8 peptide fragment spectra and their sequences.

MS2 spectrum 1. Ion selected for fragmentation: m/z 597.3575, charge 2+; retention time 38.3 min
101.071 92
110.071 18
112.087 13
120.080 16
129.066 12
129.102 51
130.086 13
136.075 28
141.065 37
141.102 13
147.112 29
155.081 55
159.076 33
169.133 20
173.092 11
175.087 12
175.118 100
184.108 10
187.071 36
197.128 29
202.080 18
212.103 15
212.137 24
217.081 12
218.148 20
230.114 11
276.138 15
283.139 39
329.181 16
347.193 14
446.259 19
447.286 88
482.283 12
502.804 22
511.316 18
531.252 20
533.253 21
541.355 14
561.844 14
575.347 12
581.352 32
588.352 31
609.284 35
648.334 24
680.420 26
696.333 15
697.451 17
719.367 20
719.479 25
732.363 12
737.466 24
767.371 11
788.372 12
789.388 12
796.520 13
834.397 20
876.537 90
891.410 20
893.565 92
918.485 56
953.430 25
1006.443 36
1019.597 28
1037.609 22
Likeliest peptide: ATQPVVGPLRR
Confidence: 99%
Close rivals: n/a
Modifications: none
Formula: C52H92N18O14
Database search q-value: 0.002
Source protein: YggT family protein (VC_0459, Q9KUQ6)
Stretches of unproven order: V6-G7, P8-R10
Annotation:
| m/z | ion |
|---|---|
| 101.07 | immonium Q |
| 112.09 | immonium R-17 |
| 155.08 | b2-18 |
| 173.09 | b2 |
| 175.12 | y1 |
| 283.14 | b3-18 |
| 447.29 | y8^2 |
| 502.80 | y9-17^2 |
| 511.32 | y9^2 |
| 541.36 | y4 |
| 561.84 | y10^2 |
| 581.35 | y5-17 |
| 588.35 | parent-18^2 |
| 680.42 | y6-17 |
| 697.45 | y6 |
| 796.52 | y7 |
| 876.54 | y8-17 |
| 893.57 | y8 |
| 1019.60 | b10 |

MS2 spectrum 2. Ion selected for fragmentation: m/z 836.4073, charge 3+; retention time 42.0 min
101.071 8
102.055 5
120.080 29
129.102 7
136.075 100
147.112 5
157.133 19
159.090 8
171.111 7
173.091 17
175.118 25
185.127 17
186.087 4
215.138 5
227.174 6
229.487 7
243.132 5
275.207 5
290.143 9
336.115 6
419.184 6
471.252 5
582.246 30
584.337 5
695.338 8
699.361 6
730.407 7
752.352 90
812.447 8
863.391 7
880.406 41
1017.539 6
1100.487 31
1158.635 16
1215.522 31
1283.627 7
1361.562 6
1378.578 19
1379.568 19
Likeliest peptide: TALGAGLEVFGIYDGYQGLYEDR
Confidence: 99%
Close rivals: n/a
Modifications: none
Formula: C114H167N27O37
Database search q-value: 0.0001
Source protein: ATP-dependent 6-phosphofructokinase (pfkA, Q9KNP2)
Stretches of unproven order: T1-A2, L3-G6, E8-V9, F10-I12, G15-Y16
Annotation:
| m/z | ion |
|---|---|
| 101.07 | immonium Q |
| 102.06 | immonium E |
| 120.08 | immonium F |
| 136.08 | immonium Y |
| 157.13 | int(AL-28) |
| 171.11 | int(LG) |
| 173.09 | b2 |
| 175.12 | y1 |
| 185.13 | int(AL) |
| 186.09 | int(QG) |
| 215.14 | int(LE-28) |
| 243.13 | int(LE) |
| 290.14 | y2 |
| 336.12 | int(YDG) |
| 419.18 | y3 |
| 471.25 | b6 |
| 582.25 | y4 |
| 584.34 | b7 |
| 695.34 | y5 |
| 752.35 | y6 |
| 812.45 | b9 |
| 863.39 | y7-17 |
| 880.41 | y7 |
| 1100.49 | y9 |
| 1215.52 | y10 |
| 1361.56 | y11-17 |
| 1378.58 | y11 |

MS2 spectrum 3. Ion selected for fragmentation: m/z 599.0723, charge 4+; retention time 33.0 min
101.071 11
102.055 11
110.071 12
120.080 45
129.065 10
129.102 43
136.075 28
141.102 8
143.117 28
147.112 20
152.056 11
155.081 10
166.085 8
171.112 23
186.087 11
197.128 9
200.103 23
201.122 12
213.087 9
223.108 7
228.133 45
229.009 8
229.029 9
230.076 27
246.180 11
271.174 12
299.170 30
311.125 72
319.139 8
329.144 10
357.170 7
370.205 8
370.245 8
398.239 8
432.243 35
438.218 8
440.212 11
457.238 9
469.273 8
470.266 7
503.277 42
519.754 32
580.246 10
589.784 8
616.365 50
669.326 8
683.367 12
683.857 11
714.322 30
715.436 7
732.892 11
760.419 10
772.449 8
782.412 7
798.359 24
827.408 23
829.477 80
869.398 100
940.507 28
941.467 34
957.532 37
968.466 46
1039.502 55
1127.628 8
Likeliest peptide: KDVNPDEAVAVGAAVQGGVLAGEVK
Confidence: 99%
Close rivals: n/a
Modifications: none
Formula: C103H173N29O36
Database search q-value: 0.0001
Source protein: Chaperone protein DnaK (dnaK, O34241)
Stretches of unproven order: K1-N4, P5-D6, V11-A13, A14-V15, G22-E23
Annotation:
| m/z | ion |
|---|---|
| 101.07 | immonium Q |
| 102.06 | immonium E |
| 129.07 | int(GA) |
| 129.10 | y1-18 |
| 143.12 | int(AV-28) |
| 147.11 | y1 |
| 171.11 | int(AV) |
| 186.09 | int(QG) |
| 200.10 | int(GAA) |
| 213.09 | int(PD) |
| 228.13 | int(VQ) |
| 246.18 | y2 |
| 299.17 | int(AVQ) |
| 329.14 | int(DVN) |
| 370.21 | int(AAVQ) |
| 432.24 | y4 |
| 440.21 | b4-17 |
| 457.24 | b4 |
| 470.27 | y10-18^2 |
| 503.28 | y5 |
| 589.78 | b12-17^2 |
| 616.37 | y6 |
| 669.33 | b6 |
| 715.44 | y7 |
| 772.45 | y8 |
| 798.36 | b7 |
| 829.48 | y9 |
| 869.40 | b8 |
| 940.51 | y10-17 |
| 957.53 | y10 |
| 968.47 | b9 |
| 1039.50 | b10 |
| 1127.63 | y12 |

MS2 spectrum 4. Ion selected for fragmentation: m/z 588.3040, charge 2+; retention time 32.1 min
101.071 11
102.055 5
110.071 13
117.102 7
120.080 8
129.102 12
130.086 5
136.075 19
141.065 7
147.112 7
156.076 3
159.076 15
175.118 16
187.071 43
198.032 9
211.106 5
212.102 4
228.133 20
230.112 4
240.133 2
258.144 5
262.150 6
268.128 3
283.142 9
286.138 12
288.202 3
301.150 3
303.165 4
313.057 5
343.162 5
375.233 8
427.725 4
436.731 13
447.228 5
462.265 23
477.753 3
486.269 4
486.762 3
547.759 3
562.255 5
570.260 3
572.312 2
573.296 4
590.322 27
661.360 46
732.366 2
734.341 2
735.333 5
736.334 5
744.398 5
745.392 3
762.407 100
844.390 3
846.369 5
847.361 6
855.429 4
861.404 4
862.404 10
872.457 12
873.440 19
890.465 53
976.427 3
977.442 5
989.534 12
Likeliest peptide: GEVQTAQSSLR
Confidence: 99%
Close rivals: n/a
Modifications: none
Formula: C47H82N16O19
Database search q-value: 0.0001
Source protein: tRNA(Met) cytidine acetyltransferase TmcA (tmcA, Q9KKJ5)
Stretches of unproven order: G1-E2
Annotation:
| m/z | ion |
|---|---|
| 101.07 | immonium Q |
| 102.06 | immonium E |
| 159.08 | a2 |
| 175.12 | y1 |
| 187.07 | b2 |
| 212.10 | int(QT-18) |
| 228.13 | int(VQ) |
| 230.11 | int(QT) |
| 258.14 | a3 |
| 268.13 | b3-18 |
| 286.14 | b3 |
| 288.20 | y2 |
| 301.15 | int(QTA) |
| 375.23 | y3 |
| 436.73 | y8-18^2 |
| 462.27 | y4 |
| 486.27 | y9-18^2 |
| 486.76 | y9-17^2 |
| 572.31 | y5-18 |
| 573.30 | y5-17 |
| 590.32 | y5 |
| 661.36 | y6 |
| 744.40 | y7-18 |
| 762.41 | y7 |
| 872.46 | y8-18 |
| 873.44 | y8-17 |
| 890.47 | y8 |
| 989.53 | y9 |

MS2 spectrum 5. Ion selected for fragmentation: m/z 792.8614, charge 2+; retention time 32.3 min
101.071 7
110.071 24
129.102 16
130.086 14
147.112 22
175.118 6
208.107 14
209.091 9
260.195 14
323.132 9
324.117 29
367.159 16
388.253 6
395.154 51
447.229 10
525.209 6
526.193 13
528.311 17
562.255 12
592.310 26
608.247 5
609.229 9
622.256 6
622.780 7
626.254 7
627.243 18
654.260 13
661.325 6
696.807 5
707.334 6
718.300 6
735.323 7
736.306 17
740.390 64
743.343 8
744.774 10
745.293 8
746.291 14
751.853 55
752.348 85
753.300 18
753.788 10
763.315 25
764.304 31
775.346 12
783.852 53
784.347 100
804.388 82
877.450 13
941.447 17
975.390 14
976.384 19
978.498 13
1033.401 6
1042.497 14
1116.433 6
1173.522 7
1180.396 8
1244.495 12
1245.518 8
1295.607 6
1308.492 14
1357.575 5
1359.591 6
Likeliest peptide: QPDAMTHPDGM(+15.99)QIK
Confidence: 99%
Close rivals: n/a
Modifications: oxidation on M11
Formula: C65H105N19O23S2
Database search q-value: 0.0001
Source protein: Cyclic AMP receptor protein (VC_2614, Q9KNW6)
Stretches of unproven order: Q1-P2, G10-M11
Annotation:
| m/z | ion |
|---|---|
| 101.07 | a1 |
| 110.07 | immonium H |
| 129.10 | y1-18 |
| 130.09 | y1-17 |
| 147.11 | y1 |
| 208.11 | b2-18 |
| 209.09 | b2-17 |
| 260.20 | y2 |
| 323.13 | b3-18 |
| 324.12 | b3-17 |
| 388.25 | y3 |
| 395.15 | b4-17 |
| 525.21 | b5-18 |
| 526.19 | b5-17 |
| 528.31 | y5-64 |
| 592.31 | y5 |
| 622.78 | y11^2 |
| 626.25 | b6-18 |
| 627.24 | b6-17 |
| 654.26 | b12-18^2 |
| 707.33 | y6 |
| 740.39 | y7-64 |
| 763.32 | b7-18 |
| 764.30 | b7-17 |
| 783.85 | parent-18^2 |
| 784.35 | parent-17^2 |
| 804.39 | y7 |
| 877.45 | y8-64 |
| 941.45 | y8 |
| 975.39 | b9-18 |
| 976.38 | b9-17 |
| 978.50 | y9-64 |
| 1033.40 | b10-17 |
| 1042.50 | y9 |
| 1173.52 | y10 |
| 1308.49 | b12-17 |
| 1359.59 | y12 |

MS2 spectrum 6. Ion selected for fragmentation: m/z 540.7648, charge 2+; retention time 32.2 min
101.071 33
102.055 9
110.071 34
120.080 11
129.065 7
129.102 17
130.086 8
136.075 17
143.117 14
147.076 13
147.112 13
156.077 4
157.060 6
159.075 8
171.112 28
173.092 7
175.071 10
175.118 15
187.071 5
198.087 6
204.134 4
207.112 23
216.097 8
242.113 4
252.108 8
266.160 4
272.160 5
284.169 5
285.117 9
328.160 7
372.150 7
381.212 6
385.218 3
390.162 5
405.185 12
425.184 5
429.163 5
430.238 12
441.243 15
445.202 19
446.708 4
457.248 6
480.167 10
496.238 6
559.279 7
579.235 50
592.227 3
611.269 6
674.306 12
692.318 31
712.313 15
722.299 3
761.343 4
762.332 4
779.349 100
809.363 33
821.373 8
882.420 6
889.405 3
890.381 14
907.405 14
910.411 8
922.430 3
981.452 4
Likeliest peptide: VATPTDDYAK
Confidence: 99%
Close rivals: n/a
Modifications: none
Formula: C47H73N11O18
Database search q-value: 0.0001
Source protein: N-acetyl-D-glucosamine kinase (nagK, Q9KRV2)
Stretches of unproven order: Y8-A9
Annotation:
| m/z | ion |
|---|---|
| 129.10 | y1-18 |
| 130.09 | y1-17 |
| 136.08 | immonium Y |
| 143.12 | a2 |
| 147.11 | y1 |
| 171.11 | b2 |
| 272.16 | b3 |
| 381.21 | y3 |
| 405.19 | y7^2 |
| 429.16 | int(PTDD) |
| 446.71 | y8-18^2 |
| 496.24 | y4 |
| 592.23 | int(PTDDY) |
| 611.27 | y5 |
| 712.31 | y6 |
| 809.36 | y7 |
| 910.41 | y8 |
| 981.45 | y9 |

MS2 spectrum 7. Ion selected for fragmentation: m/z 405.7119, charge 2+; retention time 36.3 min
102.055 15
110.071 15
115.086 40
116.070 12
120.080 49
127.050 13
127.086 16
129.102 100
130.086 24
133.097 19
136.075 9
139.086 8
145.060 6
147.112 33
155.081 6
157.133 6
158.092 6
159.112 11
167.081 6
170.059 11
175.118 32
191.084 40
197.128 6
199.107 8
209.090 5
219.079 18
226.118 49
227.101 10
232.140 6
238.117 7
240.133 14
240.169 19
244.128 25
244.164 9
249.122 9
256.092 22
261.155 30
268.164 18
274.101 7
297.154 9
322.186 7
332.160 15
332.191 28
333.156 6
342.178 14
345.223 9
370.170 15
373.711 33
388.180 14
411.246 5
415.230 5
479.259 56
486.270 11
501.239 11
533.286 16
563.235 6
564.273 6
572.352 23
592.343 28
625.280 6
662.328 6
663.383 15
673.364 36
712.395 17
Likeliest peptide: M(+15.99)AIFANK
Confidence: 99%
Close rivals: n/a
Modifications: oxidation on M1
Formula: C36H59N9O10S
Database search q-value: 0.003
Source protein: DUF3466 family protein (VC_1485, Q9KRZ8)
Stretches of unproven order: none
Annotation:
| m/z | ion |
|---|---|
| 120.08 | immonium F |
| 129.10 | y1-18 |
| 130.09 | y1-17 |
| 147.11 | y1 |
| 155.08 | b2-64 |
| 191.08 | a2 |
| 219.08 | b2 |
| 240.13 | y4^2 |
| 244.13 | y2-17 |
| 261.16 | y2 |
| 268.16 | b3-64 |
| 332.16 | b3 |
| 332.19 | y3 |
| 333.16 | int(FAN) |
| 373.71 | parent-64^2 |
| 415.23 | b4-64 |
| 479.26 | y4 |
| 486.27 | b5-64 |
| 592.34 | y5 |
| 663.38 | y6 |

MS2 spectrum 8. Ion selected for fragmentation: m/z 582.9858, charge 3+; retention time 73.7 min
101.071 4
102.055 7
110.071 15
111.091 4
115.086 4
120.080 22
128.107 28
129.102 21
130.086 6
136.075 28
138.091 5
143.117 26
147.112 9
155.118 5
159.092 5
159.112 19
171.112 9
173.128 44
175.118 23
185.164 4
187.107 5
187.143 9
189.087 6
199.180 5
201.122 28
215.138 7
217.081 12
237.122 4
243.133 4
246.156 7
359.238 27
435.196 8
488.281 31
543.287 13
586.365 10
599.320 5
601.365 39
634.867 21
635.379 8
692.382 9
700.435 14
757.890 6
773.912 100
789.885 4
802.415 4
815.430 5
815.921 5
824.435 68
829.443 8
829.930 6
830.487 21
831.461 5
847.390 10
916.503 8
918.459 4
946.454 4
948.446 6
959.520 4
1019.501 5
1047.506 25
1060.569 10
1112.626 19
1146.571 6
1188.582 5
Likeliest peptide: VTYDRPVSEVLELAR
Confidence: 99%
Close rivals: n/a
Modifications: none
Formula: C77H127N21O25
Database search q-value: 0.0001
Source protein: H-REV 107-related protein (VC_A0346, Q9KMJ7)
Stretches of unproven order: P6-V7
Annotation:
| m/z | ion |
|---|---|
| 102.06 | immonium E |
| 136.08 | immonium Y |
| 159.11 | int(VS-28) |
| 173.13 | a2 |
| 175.12 | y1 |
| 187.11 | int(VS) |
| 189.09 | int(SE-28) |
| 201.12 | b2 |
| 215.14 | int(LE-28) |
| 217.08 | int(SE) |
| 243.13 | int(LE) |
| 246.16 | y2 |
| 359.24 | y3 |
| 435.20 | int(YDR) |
| 488.28 | y4 |
| 601.37 | y5 |
| 634.87 | y11^2 |
| 692.38 | y12^2 |
| 700.44 | y6 |
| 773.91 | y13^2 |
| 815.43 | y14-18^2 |
| 815.92 | y14-17^2 |
| 824.44 | y14^2 |
| 916.50 | y8 |
| 918.46 | b8 |
| 1047.51 | b9 |
| 1112.63 | y10 |
| 1146.57 | b10 |

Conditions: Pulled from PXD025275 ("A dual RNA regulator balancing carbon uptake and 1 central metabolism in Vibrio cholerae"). Biological source: Vibrio cholerae O1 biovar El Tor str. N16961. The sample: material: cell lysate immunoprecipitate; genotype: wild type with SPA-tagged vcdP over-expression plasmid; treatment: anti-FLAG pull-down; medium: LB; time: mid-log phase. Proteolysis was carried out with trypsin. Fragment spectra were generated by HCD and measured on Q Exactive Plus.